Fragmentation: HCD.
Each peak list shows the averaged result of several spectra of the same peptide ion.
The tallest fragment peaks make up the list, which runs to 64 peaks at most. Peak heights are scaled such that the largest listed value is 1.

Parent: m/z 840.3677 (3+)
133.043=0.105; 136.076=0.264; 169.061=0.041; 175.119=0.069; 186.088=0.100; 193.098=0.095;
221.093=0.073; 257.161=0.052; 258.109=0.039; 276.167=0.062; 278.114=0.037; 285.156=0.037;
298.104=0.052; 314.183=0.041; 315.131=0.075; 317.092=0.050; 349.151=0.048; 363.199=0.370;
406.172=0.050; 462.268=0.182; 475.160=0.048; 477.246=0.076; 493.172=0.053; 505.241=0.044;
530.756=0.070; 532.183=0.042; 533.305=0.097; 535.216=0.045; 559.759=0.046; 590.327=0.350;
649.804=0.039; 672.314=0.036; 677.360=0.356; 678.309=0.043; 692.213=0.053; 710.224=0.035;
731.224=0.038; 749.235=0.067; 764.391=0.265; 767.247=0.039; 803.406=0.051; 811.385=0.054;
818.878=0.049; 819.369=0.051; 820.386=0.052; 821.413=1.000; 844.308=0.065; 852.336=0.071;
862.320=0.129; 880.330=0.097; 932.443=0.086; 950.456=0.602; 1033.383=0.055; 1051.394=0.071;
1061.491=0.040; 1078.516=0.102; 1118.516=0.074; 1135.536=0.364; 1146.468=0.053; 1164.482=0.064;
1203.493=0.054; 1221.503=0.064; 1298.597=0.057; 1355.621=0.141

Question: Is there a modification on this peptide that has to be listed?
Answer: Yes. The peptide carries the following: carbamidomethylation on C3 and carbamidomethylation on C7.

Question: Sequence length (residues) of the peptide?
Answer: Number of residues: 27.

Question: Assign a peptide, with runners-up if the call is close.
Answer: SSC[Carbamidomethyl]GTGC[Carbamidomethyl]GIGGGIGYGQEGSSGAVSTR
How sure: high

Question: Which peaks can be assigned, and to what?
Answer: 133.04 -> Imm-C(cam) | 136.08 -> Imm-Y | 175.12 -> y1 | 186.09 -> int GQ | 193.10 -> int GY-CO | 221.09 -> int GY | 258.11 -> int QE | 276.17 -> y2 | 278.11 -> int GYG | 285.16 -> int GIGG | 315.13 -> int GQE | 317.09 -> b3-H2O | 349.15 -> int YGQ | 363.20 -> y3 | 406.17 -> int GYGQ | 462.27 -> y4 | 475.16 -> b5-H2O | 493.17 -> b5 | 530.76 -> y11-H2O++ | 532.18 -> b6-H2O | 533.31 -> y5 | 559.76 -> y12-NH3++ | 590.33 -> y6 | 649.80 -> y13++ | 677.36 -> y7 | 678.31 -> y14++ | 692.21 -> b7-H2O | 710.22 -> b7 | 749.24 -> b8-H2O | 764.39 -> y8 | 767.25 -> b8 | 803.41 -> y9-H2O | 811.39 -> y18-H2O++ | 820.39 -> y18++ | 821.41 -> y9 | 852.34 -> a9 | 862.32 -> b9-H2O | 880.33 -> b9 | 932.44 -> y10-H2O | 950.46 -> y10 | 1033.38 -> b12-H2O | 1051.39 -> b12 | 1061.49 -> y11-NH3 | 1078.52 -> y11 | 1118.52 -> y12-NH3 | 1135.54 -> y12 | 1146.47 -> b13-H2O | 1164.48 -> b13 | 1203.49 -> b14-H2O | 1221.50 -> b14 | 1298.60 -> y13 | 1355.62 -> y14

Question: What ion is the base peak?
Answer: m/z 821.413, ion y9, the last 9 residues (GSSGAVSTR), charge 1+.

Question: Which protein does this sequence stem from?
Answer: Keratin-associated protein 1-1 (KRTAP1-1, Q07627), residues 89 to 115; it is shared, with other genes numbering 1.

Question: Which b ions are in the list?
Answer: b5, b7, b8, b9, b12, b13 and b14.